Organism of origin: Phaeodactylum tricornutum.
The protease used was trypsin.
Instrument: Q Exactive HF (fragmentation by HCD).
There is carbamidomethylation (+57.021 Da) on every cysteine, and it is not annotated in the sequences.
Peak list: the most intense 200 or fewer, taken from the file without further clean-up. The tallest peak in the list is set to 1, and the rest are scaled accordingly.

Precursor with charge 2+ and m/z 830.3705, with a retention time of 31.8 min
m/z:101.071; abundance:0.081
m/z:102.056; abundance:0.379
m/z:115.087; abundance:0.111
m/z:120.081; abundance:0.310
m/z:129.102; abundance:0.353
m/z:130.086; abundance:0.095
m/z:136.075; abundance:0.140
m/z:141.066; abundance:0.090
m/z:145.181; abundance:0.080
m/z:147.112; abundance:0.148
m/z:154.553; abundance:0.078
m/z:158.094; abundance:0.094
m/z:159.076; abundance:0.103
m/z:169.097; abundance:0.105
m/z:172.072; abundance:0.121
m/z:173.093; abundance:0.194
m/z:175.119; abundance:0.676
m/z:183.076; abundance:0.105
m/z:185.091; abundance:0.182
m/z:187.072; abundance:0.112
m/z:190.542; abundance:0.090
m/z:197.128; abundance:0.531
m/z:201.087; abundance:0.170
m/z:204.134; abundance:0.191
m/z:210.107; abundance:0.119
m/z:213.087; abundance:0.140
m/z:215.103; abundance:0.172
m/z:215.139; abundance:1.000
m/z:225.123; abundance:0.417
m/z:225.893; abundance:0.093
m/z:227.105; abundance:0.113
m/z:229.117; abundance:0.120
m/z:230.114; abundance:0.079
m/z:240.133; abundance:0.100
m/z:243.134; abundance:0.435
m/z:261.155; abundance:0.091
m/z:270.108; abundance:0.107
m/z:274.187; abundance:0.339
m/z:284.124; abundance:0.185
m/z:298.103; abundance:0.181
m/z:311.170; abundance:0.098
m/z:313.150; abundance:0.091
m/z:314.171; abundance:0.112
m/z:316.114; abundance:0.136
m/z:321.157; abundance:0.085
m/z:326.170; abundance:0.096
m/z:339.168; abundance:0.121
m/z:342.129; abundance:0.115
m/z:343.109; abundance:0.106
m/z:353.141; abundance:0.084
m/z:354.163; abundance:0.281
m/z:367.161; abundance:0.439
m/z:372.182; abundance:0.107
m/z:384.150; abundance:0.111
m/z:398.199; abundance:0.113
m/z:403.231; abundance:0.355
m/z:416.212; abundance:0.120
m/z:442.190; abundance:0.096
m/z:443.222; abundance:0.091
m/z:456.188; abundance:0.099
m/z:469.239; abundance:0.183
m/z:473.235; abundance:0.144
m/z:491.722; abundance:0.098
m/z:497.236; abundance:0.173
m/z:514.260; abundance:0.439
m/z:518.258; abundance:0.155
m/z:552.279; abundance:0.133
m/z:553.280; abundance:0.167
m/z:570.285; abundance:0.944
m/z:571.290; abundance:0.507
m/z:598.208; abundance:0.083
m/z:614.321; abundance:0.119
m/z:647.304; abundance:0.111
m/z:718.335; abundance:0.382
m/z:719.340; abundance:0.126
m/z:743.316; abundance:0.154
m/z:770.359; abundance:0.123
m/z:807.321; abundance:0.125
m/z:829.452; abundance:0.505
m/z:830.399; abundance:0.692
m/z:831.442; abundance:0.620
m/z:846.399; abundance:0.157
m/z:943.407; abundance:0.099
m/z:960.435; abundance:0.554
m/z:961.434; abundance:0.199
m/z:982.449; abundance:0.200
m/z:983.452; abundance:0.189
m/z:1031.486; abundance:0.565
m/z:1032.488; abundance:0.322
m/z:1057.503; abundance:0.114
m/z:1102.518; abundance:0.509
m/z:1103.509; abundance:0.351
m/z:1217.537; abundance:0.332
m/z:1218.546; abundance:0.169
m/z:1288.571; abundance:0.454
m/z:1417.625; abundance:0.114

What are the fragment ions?
101.07 [Imm-Q]; 102.06 [a(1)]; 158.09 [y(1)-NH3]; 159.08 [internal AD-CO]; 173.09 [internal EA-CO]; 175.12 [y(1)]; 183.08 [internal EA-H2O]; 187.07 [internal AD]; 201.09 [internal EA]; 215.14 [a(2)]; 225.12 [b(2)-H2O]; 229.12 [internal EV]; 243.13 [b(2)]; 274.19 [y(2)]; 298.10 [internal EAD-H2O]; 314.17 [internal LEA]; 316.11 [internal EAD]; 354.16 [b(3)-H2O]; 372.18 [b(3)]; 403.23 [y(3)]; 443.22 [b(4)]; 518.26 [y(4)]; 647.30 [y(5)]; 718.34 [y(6)]; 719.34 [y(6) isotope]; 846.40 [y(7)]; 943.41 [y(8)-NH3]; 960.44 [y(8)]; 961.43 [y(8) isotope]; 1031.49 [y(9)]; 1032.49 [y(9) isotope]; 1102.52 [y(10)]; 1217.54 [y(11)]; 1218.55 [y(11) isotope]; 1288.57 [y(12)]; 1417.63 [y(13)]

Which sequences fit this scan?
ELEADAANQAEDEVR
P(correct): 90%

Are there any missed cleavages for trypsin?
No site was missed.